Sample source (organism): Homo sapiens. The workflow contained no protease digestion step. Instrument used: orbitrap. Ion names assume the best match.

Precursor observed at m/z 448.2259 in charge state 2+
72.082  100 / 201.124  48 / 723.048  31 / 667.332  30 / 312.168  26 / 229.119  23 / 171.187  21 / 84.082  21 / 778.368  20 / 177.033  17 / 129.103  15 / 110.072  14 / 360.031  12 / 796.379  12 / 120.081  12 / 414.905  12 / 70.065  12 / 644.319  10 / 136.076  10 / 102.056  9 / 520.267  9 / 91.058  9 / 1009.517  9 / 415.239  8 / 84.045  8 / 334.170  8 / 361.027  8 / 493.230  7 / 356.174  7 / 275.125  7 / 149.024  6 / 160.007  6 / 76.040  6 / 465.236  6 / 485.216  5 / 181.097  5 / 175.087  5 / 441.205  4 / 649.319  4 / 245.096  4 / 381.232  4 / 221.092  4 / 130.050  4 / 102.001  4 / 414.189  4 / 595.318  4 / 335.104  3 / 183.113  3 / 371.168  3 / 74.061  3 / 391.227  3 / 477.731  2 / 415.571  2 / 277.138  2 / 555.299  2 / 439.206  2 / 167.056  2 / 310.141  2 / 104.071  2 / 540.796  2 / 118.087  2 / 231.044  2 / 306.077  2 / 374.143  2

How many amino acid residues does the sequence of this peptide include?
Peptide length = 8 residues.

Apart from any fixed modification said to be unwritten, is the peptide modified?
No reportable modification.

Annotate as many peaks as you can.
* 118.09 = y1 +V
* 312.17 = y3 +HG
* 520.27 = y5 +AH
* 667.33 = y6 +F
* 334.17 = y6(2+)
* 796.38 = y7 +E
* 229.12 = b2 +VE
* 778.37 = b7
* 201.12 = a2
* 275.13 = internal HH
* 356.17 = internal FAH
* 485.22 = internal EFAH
* 493.23 = internal FAHH
* 72.08 = imm(V)
* 84.05 = imm(E-H2O)
* 102.06 = imm(E)
* 110.07 = imm(H)
* 120.08 = imm(F)

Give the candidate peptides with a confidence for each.
VEFAHHGV
Probability: 98%

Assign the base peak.
The peak at m/z 72.082 is the ion imm(V), which here means the immonium ion of valine.

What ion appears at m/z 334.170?
That's y6(2+) at m/z 334.170, in other words the last 6 residues (FAHHGV), charge 2+.

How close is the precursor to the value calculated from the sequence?
theoretical_mz=448.2247; error=+2.7 ppm.

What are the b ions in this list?
b2 and b7.